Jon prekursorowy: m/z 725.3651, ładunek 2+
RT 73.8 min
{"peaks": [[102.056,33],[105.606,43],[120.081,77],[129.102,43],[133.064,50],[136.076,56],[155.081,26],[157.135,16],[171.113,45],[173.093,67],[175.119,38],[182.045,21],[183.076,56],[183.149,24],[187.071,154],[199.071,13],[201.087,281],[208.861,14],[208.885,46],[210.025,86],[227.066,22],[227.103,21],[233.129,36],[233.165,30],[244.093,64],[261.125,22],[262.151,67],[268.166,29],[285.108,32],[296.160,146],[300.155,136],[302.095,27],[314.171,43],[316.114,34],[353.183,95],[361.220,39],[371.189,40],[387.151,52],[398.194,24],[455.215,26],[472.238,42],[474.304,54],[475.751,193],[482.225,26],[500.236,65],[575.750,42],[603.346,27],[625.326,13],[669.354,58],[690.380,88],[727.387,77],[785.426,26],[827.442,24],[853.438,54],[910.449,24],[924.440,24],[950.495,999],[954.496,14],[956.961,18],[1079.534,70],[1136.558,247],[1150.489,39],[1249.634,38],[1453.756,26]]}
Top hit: EALGEPYSELVSR
Confidence in the match: 0.99
Not ruled out: none
Mods: none
Molecular formula: C63H100N16O23
Precursor error: +0.6 ppm
Share of listed intensity explained: 74%
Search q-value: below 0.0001
Precursor neutral mass: 1448.716 Da
Fragment matches: 175.12: y1, 262.15: y2, 361.22: y3, 474.30: y4, 603.35: y5, 690.38: y6, 853.44: y7, 950.50: y8, 475.75: y8^2, 1079.53: y9, 1136.56: y10, 1249.63: y11, 625.33: y11^2, 201.09: b2, 314.17: b3, 371.19: b4, 500.24: b5, 183.08: b2-H2O, 296.16: b3-H2O, 353.18: b4-H2O, 482.23: b5-H2O, 102.06: a1, 173.09: a2, 472.24: a5, 171.11: int. LG, 187.07: int. GE, 227.10: int. EP, 233.13: int. PY-CO, 261.13: int. PY, 300.16: int. LGE, 136.08: imm(Y)

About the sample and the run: The sample comes from Arabidopsis thaliana. Experimental condition: strain: Columbia-0; genotype: wild type. For digestion, trypsin was used. Acquisition details: instrument Q Exactive HF, fragmentation HCD.